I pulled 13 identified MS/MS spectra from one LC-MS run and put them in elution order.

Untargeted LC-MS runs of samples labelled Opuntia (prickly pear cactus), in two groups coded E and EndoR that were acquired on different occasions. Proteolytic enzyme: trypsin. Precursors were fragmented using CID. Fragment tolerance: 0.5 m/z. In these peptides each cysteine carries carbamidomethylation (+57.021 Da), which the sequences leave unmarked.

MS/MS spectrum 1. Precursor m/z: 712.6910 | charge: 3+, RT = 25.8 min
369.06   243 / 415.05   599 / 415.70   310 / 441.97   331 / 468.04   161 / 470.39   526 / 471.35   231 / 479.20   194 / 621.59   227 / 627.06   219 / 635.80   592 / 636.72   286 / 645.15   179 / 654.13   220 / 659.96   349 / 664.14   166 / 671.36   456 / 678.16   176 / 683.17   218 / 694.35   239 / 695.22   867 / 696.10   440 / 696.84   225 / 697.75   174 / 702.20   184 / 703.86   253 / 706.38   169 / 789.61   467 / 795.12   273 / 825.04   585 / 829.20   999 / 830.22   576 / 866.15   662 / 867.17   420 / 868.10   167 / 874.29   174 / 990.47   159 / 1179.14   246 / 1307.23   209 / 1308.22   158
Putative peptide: SADDVAHVAPSEQPSSKPSVK 90%
Modifications: none
Error: +0.8 ppm
Bonds covered: 10 of 20
Observed mass: 2135.051 Da
Interpreted peaks: 829.20 (y8) | 866.15 (b9) | 415.05 (y8 2+) | 635.80 (y12 2+) | 825.04 (y16 2+) | 830.22 (y8 isotope) | 789.61 (b16 2+ or y15 2+) | 671.36 (y13 2+) | 867.17 (b9 isotope) | 659.96 (y19 3+) | 795.12 (b8) | 621.59 (y18 3+) | 654.13 (b13 2+) | 1307.23 (b13) | 479.20 (y9 2+) | 645.15 (y6) | 874.29 (y17 2+) | 664.14 (b20 3+) | 1308.22 (b13 isotope)

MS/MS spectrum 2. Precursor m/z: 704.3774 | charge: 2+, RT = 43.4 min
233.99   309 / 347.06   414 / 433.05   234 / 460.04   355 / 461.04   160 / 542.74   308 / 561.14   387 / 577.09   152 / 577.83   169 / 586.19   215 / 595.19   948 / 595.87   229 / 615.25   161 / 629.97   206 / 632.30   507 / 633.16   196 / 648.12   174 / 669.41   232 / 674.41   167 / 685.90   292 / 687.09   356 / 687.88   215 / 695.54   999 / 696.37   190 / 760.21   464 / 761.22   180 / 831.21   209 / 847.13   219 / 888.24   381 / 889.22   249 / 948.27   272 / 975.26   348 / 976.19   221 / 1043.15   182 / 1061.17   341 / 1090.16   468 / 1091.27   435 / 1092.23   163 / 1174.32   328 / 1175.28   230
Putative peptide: AFVDSGAQATIISK 99%
Modifications: none
Error: -0.2 ppm
Bonds covered: 11 of 13
Observed mass: 1406.740 Da
Interpreted peaks: 695.54 (parent-H2O 2+) | 595.19 (y12 2+) | 632.30 (y6) | 1090.16 (y11) | 760.21 (y7) | 347.06 (y3) | 561.14 (y5) | 888.24 (y9) | 460.04 (y4) | 975.26 (y10) | 1061.17 (b11) | 1174.32 (b12) | 233.99 (y2) | 948.27 (b10) | 889.22 (y9 isotope) | 433.05 (b4) | 1175.28 (b12 isotope) | 976.19 (y10 isotope) | 847.13 (b9) | 586.19 (y12-H2O 2+) | 831.21 (y8) | 629.97 (b7-H2O) | 633.16 (y6 isotope) | 1043.15 (b11-H2O) | 761.22 (y7 isotope) | 648.12 (b7) | 615.25 (y6-NH3) | 577.09 (b6)

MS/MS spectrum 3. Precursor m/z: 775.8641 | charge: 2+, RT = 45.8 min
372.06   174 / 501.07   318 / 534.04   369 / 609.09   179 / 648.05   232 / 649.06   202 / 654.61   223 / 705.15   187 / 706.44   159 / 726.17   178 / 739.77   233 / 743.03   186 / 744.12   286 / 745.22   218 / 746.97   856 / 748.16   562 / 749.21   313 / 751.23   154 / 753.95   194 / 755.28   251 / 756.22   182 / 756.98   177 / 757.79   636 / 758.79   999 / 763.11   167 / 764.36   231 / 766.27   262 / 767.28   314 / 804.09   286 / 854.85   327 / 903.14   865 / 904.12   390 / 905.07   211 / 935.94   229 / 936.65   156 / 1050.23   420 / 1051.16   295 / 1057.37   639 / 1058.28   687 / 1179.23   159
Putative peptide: LEEEFGVNVEEEK 99%
Modifications: none
Error: -0.7 ppm
Bonds covered: 7 of 12
Observed mass: 1549.714 Da
Interpreted peaks: 903.14 (y8) | 746.97 (y6) | 1050.23 (y9) | 904.12 (y8 isotope) | 534.04 (y4) | 501.07 (b4) | 1051.16 (y9 isotope) | 804.09 (b7) | 648.05 (b5) | 654.61 (y11 2+) | 705.15 (b6) | 372.06 (b3) | 1179.23 (y10)

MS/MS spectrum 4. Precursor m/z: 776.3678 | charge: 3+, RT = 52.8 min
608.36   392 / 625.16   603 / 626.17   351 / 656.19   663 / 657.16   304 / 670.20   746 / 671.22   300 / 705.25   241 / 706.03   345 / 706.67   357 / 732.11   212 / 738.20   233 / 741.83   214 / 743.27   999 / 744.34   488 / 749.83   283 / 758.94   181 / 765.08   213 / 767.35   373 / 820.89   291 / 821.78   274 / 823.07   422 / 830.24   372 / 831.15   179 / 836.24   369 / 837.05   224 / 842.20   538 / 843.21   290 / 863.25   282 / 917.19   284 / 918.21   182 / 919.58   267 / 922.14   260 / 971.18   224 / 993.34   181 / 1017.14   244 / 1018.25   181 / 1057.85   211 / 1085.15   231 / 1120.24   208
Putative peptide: VNQM[Oxidation]IEDHEPFEGEPLLDAK 90%
Modifications: oxidation on M4
Error: +1.2 ppm
Bonds covered: 6 of 19
Observed mass: 2326.082 Da
Interpreted peaks: 743.27 (b12 2+) | 656.19 (y6) | 608.36 (y11 2+) | 836.24 (b14 2+) | 657.16 (y6 isotope) | 741.83 (y13 2+) | 1057.85 (y18 2+) | 993.34 (y17 2+)

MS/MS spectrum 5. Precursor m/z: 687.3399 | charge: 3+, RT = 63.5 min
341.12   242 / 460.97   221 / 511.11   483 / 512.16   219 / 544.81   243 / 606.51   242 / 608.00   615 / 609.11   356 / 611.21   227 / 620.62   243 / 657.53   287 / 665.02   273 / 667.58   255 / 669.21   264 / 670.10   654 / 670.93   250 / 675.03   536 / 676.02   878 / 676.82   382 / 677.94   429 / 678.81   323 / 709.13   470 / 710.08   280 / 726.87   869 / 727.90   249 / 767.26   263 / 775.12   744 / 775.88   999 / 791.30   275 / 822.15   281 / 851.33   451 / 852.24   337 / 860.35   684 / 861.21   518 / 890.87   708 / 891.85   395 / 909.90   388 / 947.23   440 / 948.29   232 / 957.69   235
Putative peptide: GALVGLYQDSSM[Oxidation]LTFEGQK 90%
Modifications: oxidation on M12
Error: +2.3 ppm
Bonds covered: 7 of 18
Observed mass: 2058.998 Da
Interpreted peaks: 676.02 (b13 2+) | 726.87 (b14 2+) | 775.12 (y13 2+) | 860.35 (y15 2+) | 608.00 (y5) | 511.11 (b6) | 709.13 (y6) | 909.90 (y16 2+) | 822.15 (y7) | 710.08 (y6 isotope) | 791.30 (b15-H2O 2+) | 620.62 (y11-H2O 2+) | 341.12 (b4) | 460.97 (y4) | 512.16 (b6 isotope)

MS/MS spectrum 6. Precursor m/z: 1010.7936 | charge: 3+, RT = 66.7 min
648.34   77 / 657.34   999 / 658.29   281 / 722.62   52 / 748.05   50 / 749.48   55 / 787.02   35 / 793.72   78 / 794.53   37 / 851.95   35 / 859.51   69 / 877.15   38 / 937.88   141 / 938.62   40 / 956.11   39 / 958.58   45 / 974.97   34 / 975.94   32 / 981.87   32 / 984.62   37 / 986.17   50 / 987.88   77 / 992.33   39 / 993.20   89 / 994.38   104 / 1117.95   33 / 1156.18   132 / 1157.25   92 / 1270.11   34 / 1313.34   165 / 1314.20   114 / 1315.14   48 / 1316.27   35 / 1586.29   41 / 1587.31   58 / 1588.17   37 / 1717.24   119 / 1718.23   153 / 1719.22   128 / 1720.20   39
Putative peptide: LGLGIDEEETVGDEEMPPLEEGQAEESK 90%
Modifications: none
Error: +1.4 ppm
Bonds covered: 8 of 27
Observed mass: 3029.359 Da
Interpreted peaks: 657.34 (y12 2+) | 1313.34 (y12) | 937.88 (y17 2+) | 1156.18 (b11) | 1314.20 (y12 isotope) | 1157.25 (b11 isotope) | 793.72 (b15 2+) | 722.62 (y13 2+) | 748.05 (y7) | 1586.29 (b15) | 877.15 (y8) | 851.95 (y15 2+) | 787.02 (y14 2+) | 1270.11 (b24 2+)

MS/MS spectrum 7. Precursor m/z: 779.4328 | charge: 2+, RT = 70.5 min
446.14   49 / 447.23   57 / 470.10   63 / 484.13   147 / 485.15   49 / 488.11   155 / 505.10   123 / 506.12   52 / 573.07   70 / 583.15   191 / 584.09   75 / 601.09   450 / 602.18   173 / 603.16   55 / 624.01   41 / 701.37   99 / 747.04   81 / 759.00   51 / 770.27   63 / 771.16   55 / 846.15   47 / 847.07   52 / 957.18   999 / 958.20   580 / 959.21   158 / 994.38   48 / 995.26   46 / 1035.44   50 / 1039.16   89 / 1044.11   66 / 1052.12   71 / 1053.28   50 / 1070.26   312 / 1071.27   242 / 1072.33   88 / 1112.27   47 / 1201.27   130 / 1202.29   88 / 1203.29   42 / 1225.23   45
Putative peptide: GVSLMLPTDVVIADK 95%
Modifications: none
Error: +1.7 ppm
Bonds covered: 7 of 14
Observed mass: 1556.851 Da
Interpreted peaks: 957.18 (y9) | 958.20 (y9 isotope) | 601.09 (b6) | 1070.26 (y10) | 1071.27 (y10 isotope) | 583.15 (b6-H2O) | 602.18 (b6 isotope) | 488.11 (b5) | 1201.27 (y11) | 701.37 (y13 2+) | 1202.29 (y11 isotope) | 584.09 (b6-H2O isotope) | 573.07 (a6) | 770.27 (parent-H2O 2+) | 759.00 (y7) | 446.14 (y4) | 1112.27 (b11) | 1225.23 (b12)

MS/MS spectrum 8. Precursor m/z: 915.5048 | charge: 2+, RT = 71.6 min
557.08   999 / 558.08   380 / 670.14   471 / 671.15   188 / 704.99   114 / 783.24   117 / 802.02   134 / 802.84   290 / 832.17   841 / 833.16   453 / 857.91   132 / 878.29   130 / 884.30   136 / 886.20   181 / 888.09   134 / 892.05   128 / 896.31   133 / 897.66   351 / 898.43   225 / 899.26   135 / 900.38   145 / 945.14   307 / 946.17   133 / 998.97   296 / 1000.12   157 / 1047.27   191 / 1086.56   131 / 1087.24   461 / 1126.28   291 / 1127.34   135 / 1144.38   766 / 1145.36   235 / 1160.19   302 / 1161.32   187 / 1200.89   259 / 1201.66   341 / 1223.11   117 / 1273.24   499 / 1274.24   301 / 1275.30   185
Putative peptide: IIYSGGIDLDILPQGAGK 90%
Modifications: none
Error: +0.9 ppm
Bonds covered: 4 of 17
Observed mass: 1828.995 Da
Interpreted peaks: 557.08 (y6) | 1273.24 (b12) | 670.14 (y7) | 558.08 (y6 isotope) | 1160.19 (b11) | 1274.24 (b12 isotope) | 1126.28 (y11) | 1047.27 (b10) | 671.15 (y7 isotope) | 1161.32 (b11 isotope) | 1127.34 (y11 isotope) | 783.24 (y8)

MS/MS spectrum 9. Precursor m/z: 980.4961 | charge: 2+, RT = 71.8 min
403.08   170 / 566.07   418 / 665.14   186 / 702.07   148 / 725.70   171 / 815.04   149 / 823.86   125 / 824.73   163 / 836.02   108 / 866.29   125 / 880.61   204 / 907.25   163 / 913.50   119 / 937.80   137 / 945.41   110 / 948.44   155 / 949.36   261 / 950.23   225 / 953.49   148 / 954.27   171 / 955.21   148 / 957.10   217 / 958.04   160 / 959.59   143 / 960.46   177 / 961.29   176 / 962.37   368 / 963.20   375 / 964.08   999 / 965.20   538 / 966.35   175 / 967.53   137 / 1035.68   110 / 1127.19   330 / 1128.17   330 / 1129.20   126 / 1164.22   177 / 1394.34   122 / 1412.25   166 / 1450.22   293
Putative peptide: ISISFGDLYGNQVYVER 99%
Modifications: none
Error: +2.0 ppm
Bonds covered: 6 of 16
Observed mass: 1958.978 Da
Interpreted peaks: 566.07 (y4) | 1127.19 (y9) | 665.14 (y5) | 403.08 (y3) | 907.25 (y7) | 702.07 (b7-H2O) | 823.86 (y14 2+)

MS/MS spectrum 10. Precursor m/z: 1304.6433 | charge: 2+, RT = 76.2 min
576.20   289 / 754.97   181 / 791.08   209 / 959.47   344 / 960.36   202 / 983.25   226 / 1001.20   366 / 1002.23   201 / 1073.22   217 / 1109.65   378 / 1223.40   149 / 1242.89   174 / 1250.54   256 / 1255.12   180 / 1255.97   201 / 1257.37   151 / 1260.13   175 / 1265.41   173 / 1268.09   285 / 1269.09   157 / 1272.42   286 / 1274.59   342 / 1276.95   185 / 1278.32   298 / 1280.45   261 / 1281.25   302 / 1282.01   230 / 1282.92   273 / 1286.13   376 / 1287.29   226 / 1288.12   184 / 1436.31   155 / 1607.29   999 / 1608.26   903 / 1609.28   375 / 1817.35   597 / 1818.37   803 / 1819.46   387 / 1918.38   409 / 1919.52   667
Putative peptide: STSDWITPIPDDYNSQLVSLTQK 90%
Modifications: none
Error: +0.6 ppm
Bonds covered: 5 of 22
Observed mass: 2607.272 Da
Interpreted peaks: 1109.65 (y19 2+) | 1001.20 (b9) | 576.20 (y5) | 1280.45 (y11) | 983.25 (b9-H2O) | 791.08 (b7) | 1002.23 (b9 isotope)

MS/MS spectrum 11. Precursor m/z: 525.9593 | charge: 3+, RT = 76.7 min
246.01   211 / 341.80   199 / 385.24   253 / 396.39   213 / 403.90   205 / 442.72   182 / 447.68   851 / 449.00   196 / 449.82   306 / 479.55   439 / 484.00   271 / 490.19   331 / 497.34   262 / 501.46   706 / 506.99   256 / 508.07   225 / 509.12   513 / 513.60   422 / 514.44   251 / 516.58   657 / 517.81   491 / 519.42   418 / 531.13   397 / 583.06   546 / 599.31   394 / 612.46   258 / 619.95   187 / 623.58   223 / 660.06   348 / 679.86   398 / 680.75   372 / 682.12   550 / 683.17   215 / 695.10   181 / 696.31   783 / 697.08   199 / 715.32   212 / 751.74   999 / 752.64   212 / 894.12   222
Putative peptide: AIGVELVSFEEAIAK 99%
Modifications: none
Error: +0.3 ppm
Bonds covered: 9 of 14
Observed mass: 1574.856 Da
Interpreted peaks: 447.68 (y8 2+) | 696.31 (y13 2+) | 682.12 (b7) | 583.06 (b6) | 679.86 (b13 2+) | 531.13 (y5) | 660.06 (y6) | 449.82 (b9-H2O 2+) | 497.34 (y9 2+) | 385.24 (b8 2+) | 623.58 (b12 2+) | 894.12 (y8) | 683.17 (b7 isotope) | 715.32 (b14 2+) | 403.90 (y7 2+) | 341.80 (b7 2+)

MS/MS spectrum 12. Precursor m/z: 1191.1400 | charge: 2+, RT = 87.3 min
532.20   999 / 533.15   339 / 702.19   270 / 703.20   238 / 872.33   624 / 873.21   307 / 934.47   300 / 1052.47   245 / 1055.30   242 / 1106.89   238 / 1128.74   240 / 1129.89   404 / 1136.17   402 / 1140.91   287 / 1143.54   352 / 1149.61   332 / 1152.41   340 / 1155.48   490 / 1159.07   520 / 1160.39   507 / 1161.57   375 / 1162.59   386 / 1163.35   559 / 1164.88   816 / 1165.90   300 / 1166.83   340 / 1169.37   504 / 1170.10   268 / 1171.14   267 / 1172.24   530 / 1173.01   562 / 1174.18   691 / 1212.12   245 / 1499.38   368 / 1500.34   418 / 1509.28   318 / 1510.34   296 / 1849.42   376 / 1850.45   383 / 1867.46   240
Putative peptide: TAVLEGPDVGNVEDIGLGIPIFR 90%
Modifications: none
Error: +0.7 ppm
Bonds covered: 8 of 22
Observed mass: 2380.265 Da
Interpreted peaks: 532.20 (y4) | 872.33 (y8) | 1500.34 (y14 isotope) | 1499.38 (y14) | 1152.41 (b12) | 533.15 (y4 isotope) | 873.21 (y8 isotope) | 934.47 (y18 2+) | 1140.91 (y22 2+) | 702.19 (y6) | 1055.30 (y20 2+)

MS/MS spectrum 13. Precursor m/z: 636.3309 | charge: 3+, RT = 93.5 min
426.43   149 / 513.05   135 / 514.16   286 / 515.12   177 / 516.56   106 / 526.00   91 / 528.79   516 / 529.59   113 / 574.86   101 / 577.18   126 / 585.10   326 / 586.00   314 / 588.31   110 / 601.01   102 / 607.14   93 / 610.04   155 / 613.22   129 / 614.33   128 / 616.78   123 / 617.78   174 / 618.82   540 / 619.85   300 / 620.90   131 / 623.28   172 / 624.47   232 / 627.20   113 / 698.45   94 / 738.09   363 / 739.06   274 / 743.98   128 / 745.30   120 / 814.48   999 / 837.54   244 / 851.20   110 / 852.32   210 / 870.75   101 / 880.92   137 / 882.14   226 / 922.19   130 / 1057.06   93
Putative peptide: AGLDNSSVLQAIDEFISK 90%
Modifications: none
Error: +1.3 ppm
Bonds covered: 6 of 17
Observed mass: 1905.971 Da
Interpreted peaks: 528.79 (b11 2+) | 738.09 (y6) | 585.10 (b12 2+) | 837.54 (b16 2+) | 623.28 (y5 or y11-NH3 2+) | 880.92 (b17 2+ or y16-H2O 2+) | 922.19 (y8) | 743.98 (b8) | 851.20 (y7) | 526.00 (y9 2+)